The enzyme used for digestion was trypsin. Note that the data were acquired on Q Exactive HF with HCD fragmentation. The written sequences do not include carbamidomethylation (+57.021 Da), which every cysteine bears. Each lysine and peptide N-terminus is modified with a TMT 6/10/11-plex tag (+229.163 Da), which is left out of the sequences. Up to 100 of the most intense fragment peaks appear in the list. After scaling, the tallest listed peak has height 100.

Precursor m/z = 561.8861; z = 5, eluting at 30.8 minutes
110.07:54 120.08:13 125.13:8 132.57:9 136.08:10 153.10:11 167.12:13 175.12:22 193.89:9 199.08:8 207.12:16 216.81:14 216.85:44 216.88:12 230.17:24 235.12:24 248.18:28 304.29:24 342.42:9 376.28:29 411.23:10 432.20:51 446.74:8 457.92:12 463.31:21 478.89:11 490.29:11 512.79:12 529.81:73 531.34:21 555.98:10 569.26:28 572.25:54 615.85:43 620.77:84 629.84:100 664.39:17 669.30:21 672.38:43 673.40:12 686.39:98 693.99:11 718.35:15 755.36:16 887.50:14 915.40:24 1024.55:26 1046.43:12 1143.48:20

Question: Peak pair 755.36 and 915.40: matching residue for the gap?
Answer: Peak-to-peak difference 160.04; matches cysteine (C) with carbamidomethylation, residue mass 160.03.

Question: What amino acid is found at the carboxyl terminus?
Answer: Arginine (R).

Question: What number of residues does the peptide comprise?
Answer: 22 amino acid residues.

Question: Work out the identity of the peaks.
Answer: 110.07 -> imm. H | 175.12 -> y1+ | 207.12 -> HP-CO internal | 230.17 -> whole tag | 235.12 -> HP internal | 432.20 -> y3+ | 457.92 -> b10+++ | 478.89 -> y12+++ | 512.79 -> b7++ | 531.34 -> b3+ | 569.26 -> y4+ | 572.25 -> y9++ | 620.77 -> y10++ | 629.84 -> b9++ | 669.30 -> y11++ | 686.39 -> b10++ | 755.36 -> y6+ | 887.50 -> b6+ | 915.40 -> y7+ | 1024.55 -> b7+ | 1046.43 -> y8+ | 1143.48 -> y9+

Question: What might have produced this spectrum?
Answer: TVTIENHPHLPPPPMCSVHPCR, near certain

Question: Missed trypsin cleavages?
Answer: It has none.